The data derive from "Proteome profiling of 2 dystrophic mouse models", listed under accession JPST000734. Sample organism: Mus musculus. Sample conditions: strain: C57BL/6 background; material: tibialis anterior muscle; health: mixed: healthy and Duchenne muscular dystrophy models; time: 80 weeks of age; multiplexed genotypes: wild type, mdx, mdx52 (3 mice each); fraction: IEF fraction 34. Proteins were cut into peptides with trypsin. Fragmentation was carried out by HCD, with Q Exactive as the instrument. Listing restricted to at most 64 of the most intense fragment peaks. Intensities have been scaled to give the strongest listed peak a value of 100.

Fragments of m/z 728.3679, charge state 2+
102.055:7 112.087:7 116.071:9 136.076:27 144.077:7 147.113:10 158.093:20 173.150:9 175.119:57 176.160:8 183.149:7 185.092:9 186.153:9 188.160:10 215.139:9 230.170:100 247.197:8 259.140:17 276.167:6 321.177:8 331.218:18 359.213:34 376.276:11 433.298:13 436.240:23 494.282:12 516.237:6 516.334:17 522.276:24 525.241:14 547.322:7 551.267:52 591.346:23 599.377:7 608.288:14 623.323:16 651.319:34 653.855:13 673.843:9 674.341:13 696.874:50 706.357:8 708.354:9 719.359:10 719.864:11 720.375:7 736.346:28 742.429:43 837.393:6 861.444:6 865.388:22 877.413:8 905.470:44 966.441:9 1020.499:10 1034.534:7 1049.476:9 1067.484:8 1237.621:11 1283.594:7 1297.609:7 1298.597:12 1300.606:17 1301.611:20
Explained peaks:
| m/z | ion |
|---|---|
| 102.055 | imm. E |
| 112.087 | imm. R-NH3 |
| 158.093 | y(1)-NH3+ |
| 175.119 | y(1)+ |
| 230.170 | whole tag |
| 259.140 | y(2)-NH3+ |
| 276.167 | y(2)+ |
| 591.346 | y(5)+ |
| 719.359 | parent-H2O++ |
| 719.864 | parent-NH3++ |
| 837.393 | a(5)+ |
| 865.388 | b(5)+ |
| 966.441 | b(6)+ |
| 1049.476 | b(7)-H2O+ |
| 1067.484 | b(7)+ |
Likeliest peptide: (tmt)-DVEEM(diox)TTLTR
Probability correct: 85%
Lower-ranked matches: something else (15%)
Modified residues: a TMT 6/10/11-plex tag on the N-terminus and dioxidation on M5 | Molecular formula: C56[13C]4H103N14[15N]O24S | Precursor mass error: +6.0 ppm | Explained intensity: 29% | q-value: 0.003 | Protein: Versican core protein (Vcan, Q62059) | Location: 760-769 | Protein's organism: Mus musculus | Precursor neutral mass: 1454.721 Da | Order not shown by the fragments: D1-M5